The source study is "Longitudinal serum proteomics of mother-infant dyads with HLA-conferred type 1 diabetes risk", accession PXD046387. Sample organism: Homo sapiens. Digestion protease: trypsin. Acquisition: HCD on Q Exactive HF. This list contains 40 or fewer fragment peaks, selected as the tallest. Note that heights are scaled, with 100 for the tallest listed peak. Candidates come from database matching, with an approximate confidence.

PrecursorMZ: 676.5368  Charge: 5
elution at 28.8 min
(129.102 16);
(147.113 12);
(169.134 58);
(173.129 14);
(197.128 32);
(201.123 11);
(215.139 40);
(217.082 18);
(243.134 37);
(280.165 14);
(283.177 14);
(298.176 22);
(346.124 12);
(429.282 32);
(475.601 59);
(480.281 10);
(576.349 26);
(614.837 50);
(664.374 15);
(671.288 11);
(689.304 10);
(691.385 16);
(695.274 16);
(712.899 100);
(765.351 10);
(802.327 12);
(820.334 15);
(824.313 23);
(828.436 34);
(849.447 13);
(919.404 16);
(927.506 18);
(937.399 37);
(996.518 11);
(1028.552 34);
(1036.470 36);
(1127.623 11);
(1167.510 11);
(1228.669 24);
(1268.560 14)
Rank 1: LESEETMVLEAHDAQGDVPVTVTVHDFPGKK
Conf.: 99%
Next best: n/a
Modifications: none
Chemical formula: C147H232N38O51S
Theoretical neutral mass: 3377.6449 Da
Error: +0.8 ppm
Intensity explained: 81%
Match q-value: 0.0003
Protein match: Complement C3 (C3, P01024)
Protein's organism: Homo sapiens
Stretches of unproven order: L1-E2, S3-T6, L9-V18, H25-D26, P28-K30
Assignments: {"712.90": "y13++", "475.60": "y13+++", "169.13": "internal-VP-CO", "614.84": "y11++", "215.14": "a2+", "243.13": "b2+", "828.44": "y7+", "1028.55": "y9+", "429.28": "y4+", "197.13": "internal-VP", "576.35": "y5+", "1228.67": "y11+", "298.18": "internal-PVT", "927.51": "y8+", "217.08": "internal-ES", "129.10": "y1-H2O+", "919.40": "b8+", "664.37": "y12++", "820.33": "b7+", "173.13": "internal-VT-CO", "283.18": "internal-PGK", "280.17": "y5-NH3++", "802.33": "b7-H2O+", "147.11": "y1+", "346.12": "internal-ESE", "671.29": "b6-H2O+", "996.52": "y19-H2O++", "201.12": "internal-VT", "1127.62": "y10+", "689.30": "b6+"}